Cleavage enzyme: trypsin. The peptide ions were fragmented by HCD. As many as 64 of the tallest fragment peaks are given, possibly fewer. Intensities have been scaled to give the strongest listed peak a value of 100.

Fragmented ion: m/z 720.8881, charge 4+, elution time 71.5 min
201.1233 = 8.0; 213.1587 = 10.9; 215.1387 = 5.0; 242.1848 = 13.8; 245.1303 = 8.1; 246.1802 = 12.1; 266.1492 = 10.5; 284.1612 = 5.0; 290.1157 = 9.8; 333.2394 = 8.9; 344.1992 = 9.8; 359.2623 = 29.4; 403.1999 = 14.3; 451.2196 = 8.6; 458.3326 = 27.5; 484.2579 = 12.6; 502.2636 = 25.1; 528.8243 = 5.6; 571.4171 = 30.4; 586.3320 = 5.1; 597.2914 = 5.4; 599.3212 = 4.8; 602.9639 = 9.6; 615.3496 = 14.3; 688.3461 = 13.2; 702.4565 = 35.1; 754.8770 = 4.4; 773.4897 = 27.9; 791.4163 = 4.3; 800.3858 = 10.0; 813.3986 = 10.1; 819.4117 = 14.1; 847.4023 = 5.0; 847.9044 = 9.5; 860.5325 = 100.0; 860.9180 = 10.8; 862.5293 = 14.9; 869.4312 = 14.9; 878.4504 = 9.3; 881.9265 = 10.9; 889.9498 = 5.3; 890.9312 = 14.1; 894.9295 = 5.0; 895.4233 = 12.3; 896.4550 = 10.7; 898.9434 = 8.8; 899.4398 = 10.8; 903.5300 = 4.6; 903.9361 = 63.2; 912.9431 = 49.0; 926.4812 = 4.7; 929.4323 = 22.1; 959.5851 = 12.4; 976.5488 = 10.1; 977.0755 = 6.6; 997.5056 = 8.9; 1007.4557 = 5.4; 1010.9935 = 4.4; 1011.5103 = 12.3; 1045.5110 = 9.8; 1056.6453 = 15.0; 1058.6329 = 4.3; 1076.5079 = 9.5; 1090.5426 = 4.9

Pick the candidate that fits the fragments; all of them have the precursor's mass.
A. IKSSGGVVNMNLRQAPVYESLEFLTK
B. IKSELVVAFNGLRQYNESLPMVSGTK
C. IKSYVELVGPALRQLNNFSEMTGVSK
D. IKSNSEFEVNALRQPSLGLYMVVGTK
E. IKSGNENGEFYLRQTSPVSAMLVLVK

Selected: E, IKSGNENGEFYLRQTSPVSAMLVLVK.

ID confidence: high
Annotated peaks: 213.1587 [int. LV]; 242.1848 [b2]; 245.1303 [int. ML]; 246.1802 [y2]; 266.1492 [int. SPV-H2O]; 284.1612 [int. SPV]; 290.1157 [int. SAM]; 344.1992 [int. MLV]; 359.2623 [y3]; 403.1999 [int. SAML]; 458.3326 [y4]; 528.8243 [y10^2]; 571.4171 [y5]; 599.3212 [int. PVSAML]; 702.4565 [y6]; 754.8770 [b13^2]; 773.4897 [y7]; 800.3858 [b8]; 860.5325 [y8]; 860.9180 [b15-NH3^2]; 869.4312 [b15^2]; 903.9361 [b16-H2O^2]; 912.9431 [b16^2]; 929.4323 [b9]; 959.5851 [y9]; 976.5488 [y17^2]; 1010.9935 [b18^2]; 1045.5110 [b19-H2O^2]; 1056.6453 [y10]; 1076.5079 [b10]